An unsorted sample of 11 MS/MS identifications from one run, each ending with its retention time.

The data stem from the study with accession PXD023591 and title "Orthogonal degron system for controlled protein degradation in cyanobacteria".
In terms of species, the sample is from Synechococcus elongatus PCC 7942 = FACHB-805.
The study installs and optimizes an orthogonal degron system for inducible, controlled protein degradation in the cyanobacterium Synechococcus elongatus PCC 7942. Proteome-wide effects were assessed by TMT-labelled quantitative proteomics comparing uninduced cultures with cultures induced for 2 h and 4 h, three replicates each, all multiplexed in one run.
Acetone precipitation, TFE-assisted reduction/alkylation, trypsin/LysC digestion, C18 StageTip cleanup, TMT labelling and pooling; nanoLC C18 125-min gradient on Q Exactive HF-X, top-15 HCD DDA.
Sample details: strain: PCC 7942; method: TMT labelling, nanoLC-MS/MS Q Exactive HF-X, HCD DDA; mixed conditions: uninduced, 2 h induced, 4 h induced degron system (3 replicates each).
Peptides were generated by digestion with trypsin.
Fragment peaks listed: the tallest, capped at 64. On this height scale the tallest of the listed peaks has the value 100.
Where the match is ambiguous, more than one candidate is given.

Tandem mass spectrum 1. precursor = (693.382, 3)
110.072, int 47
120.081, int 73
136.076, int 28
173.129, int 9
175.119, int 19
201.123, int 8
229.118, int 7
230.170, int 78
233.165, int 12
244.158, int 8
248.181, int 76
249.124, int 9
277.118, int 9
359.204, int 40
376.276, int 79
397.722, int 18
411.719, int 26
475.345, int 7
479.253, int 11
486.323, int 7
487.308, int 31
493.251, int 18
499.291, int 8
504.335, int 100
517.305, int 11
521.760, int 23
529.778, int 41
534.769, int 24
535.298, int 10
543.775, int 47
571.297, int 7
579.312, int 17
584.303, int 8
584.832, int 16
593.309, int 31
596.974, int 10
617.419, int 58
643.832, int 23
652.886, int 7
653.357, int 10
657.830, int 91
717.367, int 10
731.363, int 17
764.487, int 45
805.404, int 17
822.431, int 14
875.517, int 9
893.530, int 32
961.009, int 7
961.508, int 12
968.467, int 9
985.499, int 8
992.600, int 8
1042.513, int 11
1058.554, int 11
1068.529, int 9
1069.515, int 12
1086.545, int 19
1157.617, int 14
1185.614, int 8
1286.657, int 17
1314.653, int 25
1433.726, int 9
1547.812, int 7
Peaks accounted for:
mz,ion
376.276,y1
504.335,y2
617.419,y3
764.487,y4
893.530,y5
992.600,y6
822.431,b5
411.719,b5^2
985.499,b6
493.251,b6^2
1086.545,b7
543.775,b7^2
1185.614,b8
593.309,b8^2
1314.653,b9
657.830,b9^2
731.363,b10^2
486.323,y2-H2O
487.308,y2-NH3
244.158,y2-NH3^2
875.517,y5-H2O
805.404,b5-NH3
968.467,b6-NH3
1068.529,b7-H2O
1069.515,b7-NH3
534.769,b7-H2O^2
584.303,b8-H2O^2
1058.554,a7
1157.617,a8
1286.657,a9
173.129,TV-CO internal
201.123,TV internal
229.118,VE internal
249.124,EF-CO internal
277.118,EF internal
120.081,immonium F
136.076,immonium Y
230.170,whole tag
Interpretation: [+229.1629]-YRGSEYTVEFLQK[+229.1629] - firm
Recorded at 54.1 min

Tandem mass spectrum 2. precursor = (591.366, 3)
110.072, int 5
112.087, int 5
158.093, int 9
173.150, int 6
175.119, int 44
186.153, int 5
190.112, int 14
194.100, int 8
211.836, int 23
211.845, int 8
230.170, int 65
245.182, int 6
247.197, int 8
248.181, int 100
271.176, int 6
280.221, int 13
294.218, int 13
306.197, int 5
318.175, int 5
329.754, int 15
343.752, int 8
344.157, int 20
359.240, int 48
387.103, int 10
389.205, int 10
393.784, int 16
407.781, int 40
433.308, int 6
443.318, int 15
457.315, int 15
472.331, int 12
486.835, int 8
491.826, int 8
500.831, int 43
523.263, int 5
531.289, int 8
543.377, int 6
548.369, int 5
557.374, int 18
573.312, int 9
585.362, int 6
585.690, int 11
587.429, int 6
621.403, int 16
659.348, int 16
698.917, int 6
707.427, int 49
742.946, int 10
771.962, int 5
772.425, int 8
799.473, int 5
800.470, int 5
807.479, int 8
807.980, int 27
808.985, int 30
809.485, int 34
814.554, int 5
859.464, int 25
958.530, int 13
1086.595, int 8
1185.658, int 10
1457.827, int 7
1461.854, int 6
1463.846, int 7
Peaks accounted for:
mz,ion
175.119,y1
359.240,y3
531.289,y5
659.348,y6
772.425,y7
859.464,y8
958.530,y9
1086.595,y10
1185.658,y11
587.429,b1
294.218,b1^2
343.752,b2^2
814.554,b3
407.781,b3^2
457.315,b4^2
500.831,b5^2
557.374,b6^2
621.403,b7^2
707.427,b9^2
742.946,b10^2
158.093,y1-NH3
271.176,y2-NH3
491.826,b5-H2O^2
548.369,b6-H2O^2
698.917,b9-NH3^2
585.362,p-H2O^3
585.690,p-NH3^3
112.087,immonium R-NH3
230.170,whole tag
Interpretation: [+229.1629]-K[+229.1629]VQVSIQGDALR - firm
Recorded at 40.6 min

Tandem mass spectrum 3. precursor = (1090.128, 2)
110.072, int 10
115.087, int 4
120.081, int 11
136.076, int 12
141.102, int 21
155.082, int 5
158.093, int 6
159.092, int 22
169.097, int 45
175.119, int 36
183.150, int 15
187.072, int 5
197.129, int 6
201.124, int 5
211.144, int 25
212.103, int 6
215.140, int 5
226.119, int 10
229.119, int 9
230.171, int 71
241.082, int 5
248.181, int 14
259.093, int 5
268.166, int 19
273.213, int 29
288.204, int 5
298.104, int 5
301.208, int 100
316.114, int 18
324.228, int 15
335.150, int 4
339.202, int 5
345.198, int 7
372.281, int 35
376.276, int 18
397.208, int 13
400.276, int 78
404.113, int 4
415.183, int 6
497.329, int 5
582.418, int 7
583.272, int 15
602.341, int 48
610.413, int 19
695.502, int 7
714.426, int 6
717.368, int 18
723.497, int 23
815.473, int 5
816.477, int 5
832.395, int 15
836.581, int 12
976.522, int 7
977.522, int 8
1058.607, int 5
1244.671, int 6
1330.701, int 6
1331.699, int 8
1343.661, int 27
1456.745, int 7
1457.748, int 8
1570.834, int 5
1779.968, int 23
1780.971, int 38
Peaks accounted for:
mz,ion
175.119,y1
288.204,y2
602.341,y4
717.368,y5
832.395,y6
1343.661,y11
1456.745,y12
1779.968,y15
301.208,b1
400.276,b2
497.329,b3
610.413,b4
723.497,b5
836.581,b6
158.093,y1-NH3
273.213,a1
372.281,a2
582.418,a4
695.502,a5
183.150,PL-CO internal
197.129,VP internal
211.144,PL internal
324.228,PLL internal
159.092,immonium W
230.171,whole tag
1457.748,y12 13C
1780.971,y15 13C
Interpretation: [+229.1629]-AVPLLLPLVSDDDWQIR - firm
Recorded at 107.2 min

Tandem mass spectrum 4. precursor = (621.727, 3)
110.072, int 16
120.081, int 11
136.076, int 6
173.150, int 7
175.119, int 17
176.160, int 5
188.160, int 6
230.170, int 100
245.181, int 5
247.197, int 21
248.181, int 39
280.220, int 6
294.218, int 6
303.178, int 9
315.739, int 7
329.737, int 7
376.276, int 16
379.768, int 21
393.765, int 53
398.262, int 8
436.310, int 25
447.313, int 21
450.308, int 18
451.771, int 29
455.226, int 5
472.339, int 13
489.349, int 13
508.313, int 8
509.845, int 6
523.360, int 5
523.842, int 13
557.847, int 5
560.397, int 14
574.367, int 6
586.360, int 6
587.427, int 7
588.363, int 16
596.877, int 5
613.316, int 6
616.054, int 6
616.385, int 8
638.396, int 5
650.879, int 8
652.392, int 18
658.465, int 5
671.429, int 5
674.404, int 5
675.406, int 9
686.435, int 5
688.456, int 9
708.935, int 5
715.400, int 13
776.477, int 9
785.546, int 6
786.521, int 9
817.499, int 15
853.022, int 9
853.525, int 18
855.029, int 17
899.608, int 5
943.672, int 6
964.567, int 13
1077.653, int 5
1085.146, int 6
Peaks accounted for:
mz,ion
447.313,y2
560.397,y3
688.456,y4
817.499,y5
964.567,y6
1077.653,y7
587.427,b1
294.218,b1^2
658.465,b2
329.737,b2^2
786.521,b3
393.765,b3^2
899.608,b4
450.308,b4^2
523.842,b5^2
588.363,b6^2
652.392,b7^2
708.935,b8^2
671.429,y4-NH3
616.054,p-NH3^3
120.081,immonium F
230.170,whole tag
616.385,p-NH3^3 13C
Interpretation: [+229.1629]-K[+229.1629]AQIFEQLK[+229.1629]A - firm
Recorded at 53.4 min

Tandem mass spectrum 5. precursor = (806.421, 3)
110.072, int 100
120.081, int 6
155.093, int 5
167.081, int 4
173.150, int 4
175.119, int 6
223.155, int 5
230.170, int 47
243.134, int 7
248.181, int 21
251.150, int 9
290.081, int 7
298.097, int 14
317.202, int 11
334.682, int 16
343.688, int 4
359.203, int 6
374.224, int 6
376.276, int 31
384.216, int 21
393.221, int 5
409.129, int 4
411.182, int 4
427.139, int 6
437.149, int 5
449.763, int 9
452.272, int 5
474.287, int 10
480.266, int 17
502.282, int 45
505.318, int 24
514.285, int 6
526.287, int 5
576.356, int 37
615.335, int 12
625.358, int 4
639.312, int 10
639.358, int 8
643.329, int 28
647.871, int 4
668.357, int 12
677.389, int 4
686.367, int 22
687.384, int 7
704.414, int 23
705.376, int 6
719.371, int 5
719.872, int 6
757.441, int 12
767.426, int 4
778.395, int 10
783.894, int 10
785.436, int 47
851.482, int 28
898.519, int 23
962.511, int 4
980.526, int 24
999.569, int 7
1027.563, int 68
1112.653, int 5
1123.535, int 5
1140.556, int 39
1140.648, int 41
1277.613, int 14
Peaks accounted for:
mz,ion
376.276,y1
505.318,y2
576.356,y3
704.414,y4
851.482,y5
980.526,y6
1140.556,y7
1277.613,y8
639.312,y8^2
317.202,b1
374.224,b2
502.282,b3
686.367,b5
785.436,b6
898.519,b7
1027.563,b8
1140.648,b9
639.358,b10^2
719.371,b11^2
783.894,b12^2
687.384,y4-NH3
962.511,y6-H2O
1123.535,y7-NH3
668.357,b5-H2O
767.426,b6-H2O
474.287,a3
757.441,a6
999.569,a8
1112.653,a9
223.155,LH-CO internal
243.134,LE internal
251.150,LH internal
290.081,C[+57.0215]E internal
298.097,HC[+57.0215] internal
409.129,HC[+57.0215]E-H2O internal
411.182,LHC[+57.0215] internal
427.139,HC[+57.0215]E internal
437.149,C[+57.0215]EF internal
526.287,PSVLE internal
110.072,immonium H
120.081,immonium F
230.170,whole tag
719.872,b11^2 13C
Interpretation: [+229.1629]-SGQPSVLELHC[+57.0215]EFQAEK[+229.1629] - firm
Recorded at 52.8 min

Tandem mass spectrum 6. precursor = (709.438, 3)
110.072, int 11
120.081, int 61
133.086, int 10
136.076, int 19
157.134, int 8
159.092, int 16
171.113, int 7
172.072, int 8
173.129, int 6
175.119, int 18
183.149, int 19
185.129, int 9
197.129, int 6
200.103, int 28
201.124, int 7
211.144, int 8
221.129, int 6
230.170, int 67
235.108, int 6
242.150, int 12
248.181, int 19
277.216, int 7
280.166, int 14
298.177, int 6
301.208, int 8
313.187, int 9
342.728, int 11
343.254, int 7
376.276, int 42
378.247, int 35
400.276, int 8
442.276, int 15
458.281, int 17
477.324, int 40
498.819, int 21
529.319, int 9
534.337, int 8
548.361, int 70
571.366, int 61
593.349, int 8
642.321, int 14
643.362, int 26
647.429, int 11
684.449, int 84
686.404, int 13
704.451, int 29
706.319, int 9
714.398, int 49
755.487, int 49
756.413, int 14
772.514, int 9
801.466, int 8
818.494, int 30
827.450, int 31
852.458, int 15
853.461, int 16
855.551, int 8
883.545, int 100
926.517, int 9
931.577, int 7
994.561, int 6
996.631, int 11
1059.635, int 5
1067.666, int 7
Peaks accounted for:
mz,ion
376.276,y1
477.324,y2
548.361,y3
647.429,y4
704.451,y5
818.494,y6
931.577,y7
1059.635,y9
458.281,b2
571.366,b3
684.449,b4
755.487,b5
883.545,b6
996.631,b7
1067.666,b8
801.466,y6-NH3
855.551,a6
157.134,IA-CO internal
171.113,VA internal
172.072,NG internal
185.129,IA internal
200.103,AQ internal
242.150,QI internal
313.187,IAQ internal
230.170,whole tag
Interpretation: [+229.1629]-EVLIAQIAGAINGVATK[+229.1629] - firm
Probable co-eluting peptide: [+229.1629]-AVEGGAPISFVATWTVTPLPADM[+15.9949]TR (4+, m/z 708.87): y1 175.119, b2 400.276, b3 529.319, b5 643.362, y6 706.319, b6 714.398
Recorded at 94.9 min

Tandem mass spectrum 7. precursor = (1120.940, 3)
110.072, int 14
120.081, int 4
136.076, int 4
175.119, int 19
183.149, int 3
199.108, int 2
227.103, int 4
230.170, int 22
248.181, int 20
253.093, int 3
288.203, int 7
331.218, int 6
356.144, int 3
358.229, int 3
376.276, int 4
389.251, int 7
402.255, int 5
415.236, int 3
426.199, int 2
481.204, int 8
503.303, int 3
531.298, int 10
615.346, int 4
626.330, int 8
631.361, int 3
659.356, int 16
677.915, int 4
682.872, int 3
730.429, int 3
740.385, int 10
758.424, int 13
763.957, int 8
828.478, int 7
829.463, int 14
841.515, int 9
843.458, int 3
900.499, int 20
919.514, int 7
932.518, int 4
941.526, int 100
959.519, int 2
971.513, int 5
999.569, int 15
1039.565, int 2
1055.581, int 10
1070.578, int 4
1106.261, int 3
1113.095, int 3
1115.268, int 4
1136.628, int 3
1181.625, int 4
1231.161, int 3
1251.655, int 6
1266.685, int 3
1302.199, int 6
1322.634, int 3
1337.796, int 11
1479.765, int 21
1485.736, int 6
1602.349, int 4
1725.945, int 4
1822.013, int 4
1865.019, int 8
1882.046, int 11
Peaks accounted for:
mz,ion
175.119,y1
288.203,y2
389.251,y3
841.515,y7
677.915,y11^2
763.957,y13^2
828.478,y14^2
1882.046,y16
941.526,y16^2
1055.581,y18^2
1113.095,y19^2
1181.625,y20^2
1231.161,y21^2
1266.685,y22^2
1302.199,y23^2
331.218,b1
402.255,b2
531.298,b3
659.356,b4
758.424,b5
829.463,b6
900.499,b7
999.569,b8
1136.628,b9
1251.655,b10
626.330,b10^2
682.872,b11^2
1479.765,b12
740.385,b12^2
1337.796,y11-NH3
1865.019,y16-NH3
932.518,y16-H2O^2
503.303,a3
631.361,a4
730.429,a5
1115.268,p-NH3^3
199.108,TP internal
227.103,PE internal
253.093,HD internal
356.144,PEE internal
481.204,HDLD internal
110.072,immonium H
120.081,immonium F
230.170,whole tag
Interpretation: [+229.1629]-TAEQVAAVHDLDPEEATPFIRPILETLR - firm
Recorded at 85.7 min

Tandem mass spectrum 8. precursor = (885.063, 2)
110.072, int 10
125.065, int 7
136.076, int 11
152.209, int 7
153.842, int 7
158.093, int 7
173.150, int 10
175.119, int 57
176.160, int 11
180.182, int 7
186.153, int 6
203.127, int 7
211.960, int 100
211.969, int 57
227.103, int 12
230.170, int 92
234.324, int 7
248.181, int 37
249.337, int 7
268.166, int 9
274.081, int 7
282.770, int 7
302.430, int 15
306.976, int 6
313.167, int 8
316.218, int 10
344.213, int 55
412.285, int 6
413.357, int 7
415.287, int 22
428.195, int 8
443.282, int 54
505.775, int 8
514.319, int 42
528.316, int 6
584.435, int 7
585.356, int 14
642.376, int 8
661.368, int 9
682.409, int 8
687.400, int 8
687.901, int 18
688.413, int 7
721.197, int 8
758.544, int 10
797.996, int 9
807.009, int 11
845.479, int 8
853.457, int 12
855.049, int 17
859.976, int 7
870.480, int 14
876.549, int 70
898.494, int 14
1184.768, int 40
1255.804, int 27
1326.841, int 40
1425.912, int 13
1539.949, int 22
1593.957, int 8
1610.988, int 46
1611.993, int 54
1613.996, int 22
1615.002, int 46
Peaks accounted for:
mz,ion
175.119,y1
758.544,y4
1184.768,y9
1255.804,y10
1326.841,y11
1425.912,y12
344.213,b1
443.282,b2
514.319,b3
585.356,b4
642.376,b5
898.494,b8
158.093,y1-NH3
316.218,a1
415.287,a2
876.549,p-NH3^2
584.435,LLK[+229.1629] internal
230.170,whole tag
Interpretation: [+229.1629]-NVAAGANAILLK[+229.1629]R - firm
Recorded at 47.9 min

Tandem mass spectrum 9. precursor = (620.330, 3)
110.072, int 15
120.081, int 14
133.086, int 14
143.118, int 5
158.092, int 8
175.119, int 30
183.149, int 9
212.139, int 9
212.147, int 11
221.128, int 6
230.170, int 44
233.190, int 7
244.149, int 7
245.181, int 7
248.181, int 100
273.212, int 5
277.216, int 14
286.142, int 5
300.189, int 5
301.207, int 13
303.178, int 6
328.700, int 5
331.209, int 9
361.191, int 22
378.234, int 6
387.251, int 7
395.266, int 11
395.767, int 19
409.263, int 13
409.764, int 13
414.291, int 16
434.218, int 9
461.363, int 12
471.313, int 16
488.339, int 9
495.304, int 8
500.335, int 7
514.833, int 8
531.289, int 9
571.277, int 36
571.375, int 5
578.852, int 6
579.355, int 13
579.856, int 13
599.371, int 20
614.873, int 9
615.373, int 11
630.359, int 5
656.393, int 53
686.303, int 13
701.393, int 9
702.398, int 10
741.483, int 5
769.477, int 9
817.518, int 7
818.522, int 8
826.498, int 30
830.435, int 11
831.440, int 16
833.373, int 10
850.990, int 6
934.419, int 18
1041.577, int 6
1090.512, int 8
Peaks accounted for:
mz,ion
175.119,y1
303.178,y2
434.218,y3
571.277,y4
286.142,y4^2
686.303,y5
833.373,y6
934.419,y7
1090.512,y9
301.207,b1
414.291,b2
471.313,b3
599.371,b4
656.393,b5
769.477,b6
826.498,b7
158.092,y1-NH3
273.212,a1
571.375,a4
741.483,a6
110.072,immonium H
120.081,immonium F
230.170,whole tag
Interpretation: [+229.1629]-AIGQGLGVTFDHMQR - firm
Recorded at 52.1 min

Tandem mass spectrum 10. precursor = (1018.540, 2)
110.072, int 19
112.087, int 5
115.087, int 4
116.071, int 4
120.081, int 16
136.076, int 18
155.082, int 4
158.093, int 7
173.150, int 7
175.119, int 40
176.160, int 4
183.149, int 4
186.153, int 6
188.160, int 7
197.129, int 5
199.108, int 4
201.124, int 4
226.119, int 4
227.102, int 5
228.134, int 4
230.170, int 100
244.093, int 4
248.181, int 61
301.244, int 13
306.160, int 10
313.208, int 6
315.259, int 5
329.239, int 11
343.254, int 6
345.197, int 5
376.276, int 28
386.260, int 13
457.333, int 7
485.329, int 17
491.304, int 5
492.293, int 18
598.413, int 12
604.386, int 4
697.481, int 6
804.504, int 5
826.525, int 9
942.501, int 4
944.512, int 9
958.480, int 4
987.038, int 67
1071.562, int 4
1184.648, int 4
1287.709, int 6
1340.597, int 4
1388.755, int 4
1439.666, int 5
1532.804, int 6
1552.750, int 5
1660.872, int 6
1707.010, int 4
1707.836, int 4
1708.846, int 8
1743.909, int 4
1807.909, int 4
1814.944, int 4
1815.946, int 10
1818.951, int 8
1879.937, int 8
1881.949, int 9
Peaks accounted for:
mz,ion
175.119,y1
492.293,y4
1707.836,y15
329.239,b1
386.260,b2
485.329,b3
598.413,b4
697.481,b5
826.525,b6
158.093,y1-NH3
301.244,a1
457.333,a3
112.087,immonium R-NH3
120.081,immonium F
230.170,whole tag
1708.846,y15 13C
Interpretation: [+229.1629]-VGVLVEVNC[+57.0215]ETDFVAR - firm
Recorded at 84.6 min

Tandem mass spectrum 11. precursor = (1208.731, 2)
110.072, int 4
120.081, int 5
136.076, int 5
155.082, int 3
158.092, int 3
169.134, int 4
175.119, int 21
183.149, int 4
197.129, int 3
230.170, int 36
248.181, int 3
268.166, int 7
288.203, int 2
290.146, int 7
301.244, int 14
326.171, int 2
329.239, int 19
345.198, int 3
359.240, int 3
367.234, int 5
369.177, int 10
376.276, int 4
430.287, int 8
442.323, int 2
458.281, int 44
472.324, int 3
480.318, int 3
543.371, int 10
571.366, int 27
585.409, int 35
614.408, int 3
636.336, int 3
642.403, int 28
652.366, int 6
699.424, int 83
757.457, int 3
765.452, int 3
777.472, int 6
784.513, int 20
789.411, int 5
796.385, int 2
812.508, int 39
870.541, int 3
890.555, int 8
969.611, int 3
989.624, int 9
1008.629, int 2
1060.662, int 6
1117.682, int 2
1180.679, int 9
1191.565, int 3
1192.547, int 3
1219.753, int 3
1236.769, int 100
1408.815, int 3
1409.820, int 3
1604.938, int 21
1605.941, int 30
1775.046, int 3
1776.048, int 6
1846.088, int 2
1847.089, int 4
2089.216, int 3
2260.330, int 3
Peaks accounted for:
mz,ion
175.119,y1
288.203,y2
359.240,y3
472.324,y4
585.409,y5
757.457,y7
870.541,y8
969.611,y9
1236.769,y12
1408.815,y14
1604.938,y16
1775.046,y18
1846.088,y19
329.239,b1
458.281,b2
571.366,b3
642.403,b4
699.424,b5
812.508,b6
1008.629,b8
1180.679,b10
158.092,y1-NH3
301.244,a1
430.287,a2
543.371,a3
614.408,a4
784.513,a6
155.082,PG internal
169.134,PV-CO internal
197.129,PV internal
268.166,GIP internal
367.234,GIPV internal
369.177,PVGD internal
480.318,PGLVL internal
230.170,whole tag
1409.820,y14 13C
1605.941,y16 13C
1776.048,y18 13C
1847.089,y19 13C
Interpretation: [+229.1629]-VELAGIPVGDPGLVLGDLIALR - firm
Recorded at 121.1 min